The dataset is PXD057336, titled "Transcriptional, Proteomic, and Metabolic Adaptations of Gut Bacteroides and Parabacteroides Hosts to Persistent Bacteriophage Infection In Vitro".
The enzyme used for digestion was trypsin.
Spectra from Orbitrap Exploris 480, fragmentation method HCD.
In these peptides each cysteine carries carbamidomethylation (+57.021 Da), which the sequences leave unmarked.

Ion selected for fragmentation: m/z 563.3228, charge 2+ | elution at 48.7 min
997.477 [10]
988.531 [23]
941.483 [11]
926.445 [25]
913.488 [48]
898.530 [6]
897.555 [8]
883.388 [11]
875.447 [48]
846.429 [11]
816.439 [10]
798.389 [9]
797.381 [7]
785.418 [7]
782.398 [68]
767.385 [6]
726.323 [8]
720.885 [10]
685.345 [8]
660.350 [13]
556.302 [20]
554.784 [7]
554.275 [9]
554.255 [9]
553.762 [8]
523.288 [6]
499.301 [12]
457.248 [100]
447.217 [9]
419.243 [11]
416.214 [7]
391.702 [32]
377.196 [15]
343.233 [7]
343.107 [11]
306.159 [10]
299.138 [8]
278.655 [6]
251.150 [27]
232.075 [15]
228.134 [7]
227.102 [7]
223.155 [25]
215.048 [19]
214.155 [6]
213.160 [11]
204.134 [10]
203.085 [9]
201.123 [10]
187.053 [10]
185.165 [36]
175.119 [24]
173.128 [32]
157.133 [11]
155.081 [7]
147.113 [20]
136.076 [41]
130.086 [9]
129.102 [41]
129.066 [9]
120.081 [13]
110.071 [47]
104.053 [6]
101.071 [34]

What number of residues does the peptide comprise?
It contains 10 residues.

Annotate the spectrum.
147.113 (y1); 523.288 (y4); 660.350 (y5); 816.439 (y7); 913.488 (y8); 457.248 (y8^2); 213.160 (b2); 129.102 (y1-18); 130.086 (y1-17); 185.165 (a2); 101.071 (imm Q); 110.071 (imm H); 120.081 (imm F)

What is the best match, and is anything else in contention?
{"VLPGVHFTQK": "99%"}

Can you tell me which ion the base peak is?
The peak at m/z 457.248 is y8^2: the last 8 residues (PGVHFTQK), charge 2+.

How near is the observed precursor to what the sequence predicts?
Error -2.8 ppm vs. calculated m/z 563.3244.

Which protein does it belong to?
Low specificity L-threonine aldolase (DW712_13890, A0A414L7L0, Bacteroides intestinalis), residues 276 to 285; the same sequence is also encoded elsewhere (other genes: 2).

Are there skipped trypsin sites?
The peptide contains none.